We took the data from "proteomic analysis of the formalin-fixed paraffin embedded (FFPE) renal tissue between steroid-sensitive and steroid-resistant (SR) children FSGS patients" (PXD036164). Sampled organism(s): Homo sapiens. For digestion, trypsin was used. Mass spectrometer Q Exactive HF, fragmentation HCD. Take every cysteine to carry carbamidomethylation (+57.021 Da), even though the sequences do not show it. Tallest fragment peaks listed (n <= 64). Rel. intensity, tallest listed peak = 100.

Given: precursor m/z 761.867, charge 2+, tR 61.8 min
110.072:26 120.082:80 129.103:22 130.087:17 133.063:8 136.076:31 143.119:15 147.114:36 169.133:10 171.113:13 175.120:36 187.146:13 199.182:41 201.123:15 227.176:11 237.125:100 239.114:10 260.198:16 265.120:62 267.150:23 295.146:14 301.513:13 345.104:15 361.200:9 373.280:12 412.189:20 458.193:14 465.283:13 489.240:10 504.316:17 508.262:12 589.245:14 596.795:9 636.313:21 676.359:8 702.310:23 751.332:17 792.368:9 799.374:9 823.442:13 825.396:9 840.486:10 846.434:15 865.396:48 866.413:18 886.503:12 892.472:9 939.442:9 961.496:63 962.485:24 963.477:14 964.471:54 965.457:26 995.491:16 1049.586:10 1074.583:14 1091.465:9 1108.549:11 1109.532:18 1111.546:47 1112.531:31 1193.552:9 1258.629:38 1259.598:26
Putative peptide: TYFFVNDQFWR (confidence 0.99)
Bond coverage: 6 of 10 | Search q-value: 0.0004 | From protein: Neutrophil collagenase (MMP8, P22894) | Organism: Homo sapiens | Neutral mass: 1521.719 Da | Stretches of unproven order: T1-Y2, N6-F9
Fragment annotation:
- 175.12: y_1
- 361.20: y_2
- 865.40: y_6
- 964.47: y_7
- 1111.55: y_8
- 265.12: b_2
- 412.19: b_3
- 237.13: a_2
- 508.26: internal-FFVN
- 120.08: immonium F
- 136.08: immonium Y